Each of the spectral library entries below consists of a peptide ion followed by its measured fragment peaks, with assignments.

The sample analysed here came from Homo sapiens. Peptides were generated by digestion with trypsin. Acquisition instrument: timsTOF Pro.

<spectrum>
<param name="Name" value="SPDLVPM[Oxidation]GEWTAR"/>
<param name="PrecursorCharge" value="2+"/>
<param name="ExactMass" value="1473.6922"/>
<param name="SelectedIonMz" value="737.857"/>
<masses>963.435 413.206 899.439 512.274 484.281 1073.570 1050.493 482.224 300.121 846.377 1088.500 906.411 1062.507 494.262 385.213 694.339 719.350 1019.484 326.170 1002.527 386.212 466.264 533.290 716.734 917.492 425.242 975.431 333.157 789.358 911.419 817.437 710.722 231.063 276.136 866.377 665.712 932.520 804.416 518.265 725.363</masses>
<heights>100 41 29 29 24 17 17 16 16 14 13 11 10 10 9 8 8 7 6 6 6 6 6 6 6 6 6 6 5 5 5 5 5 5 5 5 5 5 5 5</heights>
<label>"y8" "b4" "y8-CH4SO" "b5" "a5" "" "" "y8^2" "b3" "" "" "" "y9" "b5-H2O" "a4" "y12^2" "y6" "" "int. PDL" "" "" "" "y4" "" "" "int. PDLV" "" "" "" "" "" "" "" "" "y7" "" "" "" "" ""</label>
</spectrum>
Conf.: 95%

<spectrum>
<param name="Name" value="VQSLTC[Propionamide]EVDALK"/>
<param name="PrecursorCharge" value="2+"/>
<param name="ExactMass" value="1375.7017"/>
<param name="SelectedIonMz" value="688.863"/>
<masses>1149.575 950.466 949.467 674.373 848.416 446.260 1062.546 630.319 1260.612 545.328 297.158 836.445 315.167 566.789 511.288 785.354 863.393 890.396 312.157 1151.601 619.232 284.162 331.235 1132.565 621.321 476.212 518.202 581.991 691.285 1044.538 439.722 517.378 596.832 497.220 671.304 1008.522 473.243 478.215 675.369 1131.573</masses>
<heights>100 41 38 35 33 21 18 14 14 14 13 13 13 11 10 9 9 9 8 8 8 8 8 7 7 7 6 6 6 6 6 6 6 5 5 5 5 5 5 5</heights>
<label>"y10" "y8 M+1" "y8" "y6" "y7" "y4" "y9" "y11-H2O^2" "y11-NH3" "y5" "b3-H2O" "" "b3" "y10-NH3^2" "b5-H2O" "" "" "" "" "" "" "" "y3" "y10-NH3" "" "" "" "" "" "y9-H2O" "" "" "" "" "" "" "" "" "" "y10-H2O"</label>
</spectrum>
Conf.: 99%